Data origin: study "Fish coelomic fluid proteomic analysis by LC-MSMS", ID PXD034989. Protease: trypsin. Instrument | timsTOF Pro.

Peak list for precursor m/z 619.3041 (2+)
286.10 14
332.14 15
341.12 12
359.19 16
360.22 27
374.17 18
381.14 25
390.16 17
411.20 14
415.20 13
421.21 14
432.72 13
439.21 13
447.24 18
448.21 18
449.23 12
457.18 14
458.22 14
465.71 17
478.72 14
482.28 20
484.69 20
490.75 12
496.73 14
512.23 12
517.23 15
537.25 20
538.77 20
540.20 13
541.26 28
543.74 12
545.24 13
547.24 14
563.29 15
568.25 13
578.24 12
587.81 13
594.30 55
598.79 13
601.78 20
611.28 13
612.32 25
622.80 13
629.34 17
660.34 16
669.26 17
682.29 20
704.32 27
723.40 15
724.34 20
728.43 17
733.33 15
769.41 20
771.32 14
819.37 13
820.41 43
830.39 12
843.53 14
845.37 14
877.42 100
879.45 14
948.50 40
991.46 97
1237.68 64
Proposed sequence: VFNGPEFHYK, probability 98%
Formula: C60H80N14O15; Theoretical neutral mass: 1236.5928 Da; Precursor mass error: +0.7 ppm; Cleavages seen: 5 of 9; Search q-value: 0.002; Residues the ladder does not order: V1-F2, P5-E6, H8-K10
Matched peaks: 439.21 [y7++], 447.24 [y3], 537.25 [b9-H2O++], 594.30 [y4], 820.41 [y6], 877.42 [y7], 991.46 [y8]